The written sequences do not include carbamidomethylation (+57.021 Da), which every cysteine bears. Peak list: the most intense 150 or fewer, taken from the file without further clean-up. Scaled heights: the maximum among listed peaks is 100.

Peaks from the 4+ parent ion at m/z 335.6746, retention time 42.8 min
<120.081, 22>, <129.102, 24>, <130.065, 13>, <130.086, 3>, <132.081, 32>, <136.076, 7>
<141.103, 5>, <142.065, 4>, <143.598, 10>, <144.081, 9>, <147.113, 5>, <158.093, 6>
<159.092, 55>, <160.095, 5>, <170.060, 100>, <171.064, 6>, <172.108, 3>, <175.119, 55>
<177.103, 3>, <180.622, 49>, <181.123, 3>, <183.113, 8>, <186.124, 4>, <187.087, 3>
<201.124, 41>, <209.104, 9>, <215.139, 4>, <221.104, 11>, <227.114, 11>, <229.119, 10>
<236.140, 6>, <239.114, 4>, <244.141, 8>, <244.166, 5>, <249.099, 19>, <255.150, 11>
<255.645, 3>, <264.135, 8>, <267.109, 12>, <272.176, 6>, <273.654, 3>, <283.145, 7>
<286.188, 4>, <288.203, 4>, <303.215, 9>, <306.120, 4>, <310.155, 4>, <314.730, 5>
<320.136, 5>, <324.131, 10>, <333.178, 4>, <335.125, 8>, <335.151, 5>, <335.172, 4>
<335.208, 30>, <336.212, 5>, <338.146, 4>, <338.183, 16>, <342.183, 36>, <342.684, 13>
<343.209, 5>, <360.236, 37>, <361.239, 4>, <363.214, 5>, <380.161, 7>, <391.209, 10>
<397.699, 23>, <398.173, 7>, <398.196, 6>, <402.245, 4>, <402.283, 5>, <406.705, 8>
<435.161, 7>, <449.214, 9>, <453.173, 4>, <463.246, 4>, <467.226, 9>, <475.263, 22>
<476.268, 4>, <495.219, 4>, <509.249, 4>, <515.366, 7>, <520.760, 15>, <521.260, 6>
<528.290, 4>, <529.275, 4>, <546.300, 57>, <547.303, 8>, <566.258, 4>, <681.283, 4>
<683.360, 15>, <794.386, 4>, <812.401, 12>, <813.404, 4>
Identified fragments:
175.12  y1+ +R
303.22  y2+ +K
360.24  y3+ +G
180.62  y3++
475.26  y4+ +D
159.09  y4+++
546.30  y5+ +A
273.65  y5++
683.36  y6+ +H
342.18  y6++
812.40  y7+ +E
406.71  y7++
463.25  y8++ +I
520.76  y9++ +D
794.39  b6+
397.70  b6++
158.09  y1-NH3+
286.19  y2-NH3+
143.60  y2-NH3++
343.21  y3-NH3+
172.11  y3-NH3++
529.28  y5-NH3+
333.18  y6-H2O++
272.18  a2+
186.12  internal GK
201.12  internal LD-CO
209.10  internal HA
229.12  internal LD
239.11  internal EH-CO
249.10  internal EH-H2O
267.11  internal EH
320.14  internal EHA-H2O
324.13  internal HAD
338.15  internal EHA
453.17  internal EHAD
495.22  internal DIEH
181.12  y3++ iso1
342.68  y6++ iso1
361.24  y3+ iso1
476.27  y4+ iso1
521.26  y9++ iso1
547.30  y5+ iso1
813.40  y7+ iso1
Peptide matches:
#1 WLDIEHADGKR (0.99)
Formula: C59H90N18O18
Monoisotopic mass: 1338.6680 Da
Error: +0.9 ppm
Intensity explained: 55%
Cleavages seen: 9 of 10
Organism: Homo sapiens
Precursor neutral mass: 1338.669 Da
Order not shown by the fragments: W1-L2

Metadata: Species: Homo sapiens. Experimental condition: clinical group: histologically normal; time: fetal; material: liver; extract: basic reversed-phase peptide fractionation; method: basic reversed-phase fractionation, LTQ Orbitrap Elite; fraction: 06. Fragmentation mode: HCD.